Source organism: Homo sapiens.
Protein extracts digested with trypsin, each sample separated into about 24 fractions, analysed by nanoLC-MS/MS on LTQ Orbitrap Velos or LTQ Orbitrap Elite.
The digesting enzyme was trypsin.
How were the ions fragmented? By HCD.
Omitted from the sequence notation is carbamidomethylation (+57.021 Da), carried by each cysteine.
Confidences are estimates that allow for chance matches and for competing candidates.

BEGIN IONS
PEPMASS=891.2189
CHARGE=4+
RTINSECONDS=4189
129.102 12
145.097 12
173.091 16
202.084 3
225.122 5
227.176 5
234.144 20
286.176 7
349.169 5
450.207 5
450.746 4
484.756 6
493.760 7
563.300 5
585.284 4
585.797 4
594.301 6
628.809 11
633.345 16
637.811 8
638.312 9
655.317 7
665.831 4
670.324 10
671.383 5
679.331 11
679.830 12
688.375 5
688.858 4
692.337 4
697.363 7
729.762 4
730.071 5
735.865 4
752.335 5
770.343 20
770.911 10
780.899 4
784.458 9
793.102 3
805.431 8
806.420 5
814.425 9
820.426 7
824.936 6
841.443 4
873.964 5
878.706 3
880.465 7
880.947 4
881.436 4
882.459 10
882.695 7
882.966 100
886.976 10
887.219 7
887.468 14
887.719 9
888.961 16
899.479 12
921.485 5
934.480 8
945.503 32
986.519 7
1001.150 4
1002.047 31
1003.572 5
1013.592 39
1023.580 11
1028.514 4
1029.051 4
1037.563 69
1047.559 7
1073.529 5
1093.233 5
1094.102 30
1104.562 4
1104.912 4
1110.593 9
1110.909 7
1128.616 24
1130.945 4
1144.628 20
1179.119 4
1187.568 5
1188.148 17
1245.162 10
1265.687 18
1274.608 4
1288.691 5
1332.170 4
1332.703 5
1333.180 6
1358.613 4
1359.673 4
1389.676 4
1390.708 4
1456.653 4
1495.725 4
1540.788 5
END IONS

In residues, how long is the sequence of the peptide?
Its length is 32 residues.

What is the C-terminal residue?
Lysine, symbol K.

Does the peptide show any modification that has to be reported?
No, none.

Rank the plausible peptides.
1) TAIKEQLDSSNSTIAILQTEKDKLELEITDSK | good

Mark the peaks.
234.144 is y2 +SK; 349.169 is y3 +D; 563.300 is y5 +IT; 692.337 is y6 +E; 805.431 is y7 +L; 934.480 is y8 +E; 1047.559 is y9 +L; 824.936 is y14++; 888.961 is y15++ +Q; 945.503 is y16++ +L; 1002.047 is y17++ +I; 1037.563 is y18++ +A; 1094.102 is y19++ +I; 1144.628 is y20++ +T; 1188.148 is y21++ +S; 1245.162 is y22++ +N; 1288.691 is y23++ +S; 173.091 is b2 +TA; 286.176 is b3 +I; 671.383 is b6 +KEQ; 784.458 is b7 +L; 899.479 is b8 +D; 986.519 is b9 +S; 493.760 is b9++; 1073.529 is b10 +S; 1187.568 is b11 +N; 594.301 is b11++; 1274.608 is b12 +S; 637.811 is b12++; 129.102 is y1-H2O; 880.465 is y15-NH3++; 1029.051 is y18-NH3++; 882.459 is b8-NH3; 484.756 is b9-H2O++; 585.284 is b11-H2O++; 628.809 is b12-H2O++; 679.331 is b13-H2O++; 679.830 is b13-NH3++; 735.865 is b14-H2O++; 145.097 is a2; 886.976 is prec-NH3++++; 202.084 is int SN; 227.176 is int IL; 638.312 is b12++ iso1; 887.219 is prec-NH3++++ iso1; 887.468 is prec-NH3++++ iso2; 887.719 is prec-NH3++++ iso3